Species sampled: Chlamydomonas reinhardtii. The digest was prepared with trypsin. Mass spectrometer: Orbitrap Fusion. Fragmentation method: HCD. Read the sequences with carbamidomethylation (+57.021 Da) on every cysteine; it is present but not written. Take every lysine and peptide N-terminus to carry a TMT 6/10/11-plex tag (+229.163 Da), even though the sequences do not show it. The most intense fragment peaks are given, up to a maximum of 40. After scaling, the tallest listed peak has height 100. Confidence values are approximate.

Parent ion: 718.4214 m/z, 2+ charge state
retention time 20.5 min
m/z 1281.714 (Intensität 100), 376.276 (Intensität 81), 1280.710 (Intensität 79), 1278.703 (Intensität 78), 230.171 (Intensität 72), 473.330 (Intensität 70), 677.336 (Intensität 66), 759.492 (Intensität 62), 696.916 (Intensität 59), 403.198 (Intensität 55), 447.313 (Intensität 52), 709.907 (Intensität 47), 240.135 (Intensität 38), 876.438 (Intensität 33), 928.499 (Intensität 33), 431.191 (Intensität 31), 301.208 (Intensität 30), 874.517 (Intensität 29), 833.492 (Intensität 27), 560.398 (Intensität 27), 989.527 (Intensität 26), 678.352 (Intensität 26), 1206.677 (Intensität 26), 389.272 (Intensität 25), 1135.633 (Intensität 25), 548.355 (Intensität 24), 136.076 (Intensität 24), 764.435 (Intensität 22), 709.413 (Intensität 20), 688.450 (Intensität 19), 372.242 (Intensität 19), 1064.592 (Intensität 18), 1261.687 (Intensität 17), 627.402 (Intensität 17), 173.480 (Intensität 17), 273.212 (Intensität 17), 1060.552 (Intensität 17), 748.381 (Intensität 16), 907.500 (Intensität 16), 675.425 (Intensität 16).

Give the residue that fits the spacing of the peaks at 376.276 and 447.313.
The gap comes to 71.037. The residue that fits is alanine (A), residue mass 71.037.

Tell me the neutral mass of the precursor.
1434.828 Da, which is the difference m/z − 1.00728 multiplied by 2.

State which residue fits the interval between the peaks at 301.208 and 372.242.
The spacing comes out at 71.034. That corresponds to alanine (A), residue mass 71.037.

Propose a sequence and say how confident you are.
AAW[Trp->Kynurenin]DAQLAK (prob. 0.90)

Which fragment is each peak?
y1	376.28
y2	447.31
y3	560.40
y4	688.45
y5	759.49
y6	874.52
y7	1064.59
y8	1135.63
b1	301.21
b2	372.24
b4	677.34
b5	748.38
b6	876.44
b7	989.53
b8	1060.55
a1	273.21
precursor-H2O 2+	709.41
precursor-NH3 2+	709.91
cleaved tag	230.17

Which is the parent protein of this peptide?
Thioredoxin H-type (TRXH, P80028), residues 12 to 20.

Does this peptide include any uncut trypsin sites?
It has none.

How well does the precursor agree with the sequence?
+3.2 ppm, based on a calculated m/z of 718.4191.

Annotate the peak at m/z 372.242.
mz=372.242; ion=b2; description=the first 2 residues (AA), charge 1+